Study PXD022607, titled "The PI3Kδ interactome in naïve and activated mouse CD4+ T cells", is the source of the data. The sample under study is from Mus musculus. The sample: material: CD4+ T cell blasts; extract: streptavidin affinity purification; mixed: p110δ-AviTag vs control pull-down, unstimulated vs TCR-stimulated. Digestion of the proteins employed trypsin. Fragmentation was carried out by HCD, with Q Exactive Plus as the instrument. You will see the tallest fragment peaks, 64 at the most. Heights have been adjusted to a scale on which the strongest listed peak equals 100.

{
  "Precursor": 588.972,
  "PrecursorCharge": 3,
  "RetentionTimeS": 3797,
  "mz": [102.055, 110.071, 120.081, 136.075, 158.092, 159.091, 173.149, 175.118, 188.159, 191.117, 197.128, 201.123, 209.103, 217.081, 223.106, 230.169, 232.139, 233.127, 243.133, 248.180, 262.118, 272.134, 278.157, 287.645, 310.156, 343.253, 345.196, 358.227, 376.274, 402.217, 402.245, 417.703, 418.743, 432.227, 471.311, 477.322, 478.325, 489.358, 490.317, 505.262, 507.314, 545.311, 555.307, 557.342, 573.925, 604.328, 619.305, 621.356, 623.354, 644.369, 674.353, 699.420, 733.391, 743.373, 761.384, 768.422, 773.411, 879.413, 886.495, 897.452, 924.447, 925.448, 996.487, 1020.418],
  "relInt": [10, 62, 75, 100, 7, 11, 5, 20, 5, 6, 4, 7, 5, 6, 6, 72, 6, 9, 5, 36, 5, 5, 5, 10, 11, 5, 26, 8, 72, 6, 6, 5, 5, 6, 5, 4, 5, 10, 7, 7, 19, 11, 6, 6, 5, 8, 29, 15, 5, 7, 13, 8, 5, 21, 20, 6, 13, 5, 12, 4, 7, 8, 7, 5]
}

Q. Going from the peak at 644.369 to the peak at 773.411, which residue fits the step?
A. The gap comes to 129.042. The residue that fits is glutamate (E), residue mass 129.043.

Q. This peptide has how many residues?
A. Number of residues: 12.

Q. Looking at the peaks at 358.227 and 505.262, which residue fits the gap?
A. The difference is 147.035, which corresponds to methionine (M) with oxidation, residue mass 147.035.

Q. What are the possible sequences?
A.
#1 (tmt)-QM(ox)NPYIEEILNR	99%

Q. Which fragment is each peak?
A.
- E immonium, 102.055
- Y immonium, 136.075
- y1-NH3, 158.092
- y1, 175.118
- whole tag, 230.169
- y2-NH3, 272.134
- b1, 358.227
- y3, 402.245
- b2, 505.262
- b3-CH4SO, 555.307
- b3, 619.305
- y5, 644.369
- y6, 773.411
- b5, 879.413
- y7, 886.495

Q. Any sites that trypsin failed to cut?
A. It has none.

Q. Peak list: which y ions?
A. y1, y3, y5, y6 and y7.

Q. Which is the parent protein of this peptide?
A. Exportin-T (Xpot, Q9CRT8), residues 559 to 570.

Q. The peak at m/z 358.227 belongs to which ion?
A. Identity of m/z 358.227: b1 - the first residue (Q), charge 1+.